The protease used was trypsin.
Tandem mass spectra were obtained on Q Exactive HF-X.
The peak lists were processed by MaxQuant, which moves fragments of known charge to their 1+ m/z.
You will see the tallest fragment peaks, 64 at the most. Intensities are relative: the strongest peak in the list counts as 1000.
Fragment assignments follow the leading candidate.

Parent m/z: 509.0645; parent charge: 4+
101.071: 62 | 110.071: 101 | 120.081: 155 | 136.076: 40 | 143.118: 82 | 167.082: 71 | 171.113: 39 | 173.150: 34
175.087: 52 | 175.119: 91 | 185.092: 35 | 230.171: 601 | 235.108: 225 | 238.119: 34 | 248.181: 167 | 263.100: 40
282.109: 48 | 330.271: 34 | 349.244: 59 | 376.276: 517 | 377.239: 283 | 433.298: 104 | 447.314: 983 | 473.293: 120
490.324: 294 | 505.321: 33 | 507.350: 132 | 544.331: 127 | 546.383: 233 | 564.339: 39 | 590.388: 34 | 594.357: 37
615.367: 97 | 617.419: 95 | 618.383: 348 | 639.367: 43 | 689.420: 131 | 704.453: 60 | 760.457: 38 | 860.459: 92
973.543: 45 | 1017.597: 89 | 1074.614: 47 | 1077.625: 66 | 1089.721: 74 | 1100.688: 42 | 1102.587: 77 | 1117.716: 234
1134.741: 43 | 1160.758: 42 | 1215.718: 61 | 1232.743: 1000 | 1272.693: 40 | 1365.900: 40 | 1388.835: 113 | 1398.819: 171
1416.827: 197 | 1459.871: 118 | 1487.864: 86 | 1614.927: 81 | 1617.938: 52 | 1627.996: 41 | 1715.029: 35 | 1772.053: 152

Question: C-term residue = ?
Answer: Lysine, i.e. K.

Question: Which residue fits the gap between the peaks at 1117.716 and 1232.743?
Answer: Here the gap is 115.027, a match for aspartate (D) with its residue mass of 115.027.

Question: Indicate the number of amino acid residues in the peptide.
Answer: Number of residues: 13.

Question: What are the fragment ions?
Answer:
- y1 +K[TMT6plex], 376.276
- y2 +A, 447.314
- y3 +V, 546.383
- y4 +A, 617.419
- y5 +S, 704.453
- b1 +[TMT6plex]-F, 377.239
- b2 +L, 490.324
- b3 +Q, 618.383
- b4 +A, 689.420
- b5 +A, 760.457
- b6 +K[TMT6plex], 1117.716
- b7 +D, 1232.743
- b9 +PS, 1416.827
- b10 +A, 1487.864
- b6-NH3, 1100.688
- b7-NH3, 1215.718
- b9-H2O, 1398.819
- a1, 349.244
- a3, 590.388
- a6, 1089.721
- a9, 1388.835
- a10, 1459.871
- internal AV-CO, 143.118
- internal PS-H2O, 167.082
- internal AV, 171.113
- internal PS, 185.092
- internal K[TMT6plex]D, 473.293
- internal AK[TMT6plex]D, 544.331
- internal AAK[TMT6plex]D, 615.367
- immonium Q, 101.071
- immonium F, 120.081
- whole tag, 230.171

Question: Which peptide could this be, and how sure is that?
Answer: [TMT6plex]-FLQAAK[TMT6plex]DPSAVAK[TMT6plex]
Assignment confidence: high

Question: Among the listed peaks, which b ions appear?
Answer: b1, b2, b3, b4, b5, b6, b7, b9 and b10.

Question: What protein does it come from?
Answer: Glucose-6-phosphate isomerase (GPI, P06744), residues 229 to 241.

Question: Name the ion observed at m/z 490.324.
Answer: m/z 490.324, ion b2, the first 2 residues (FL), charge 1+.

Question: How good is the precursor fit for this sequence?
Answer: Error in ppm: 0.0 (calculated m/z 509.0645).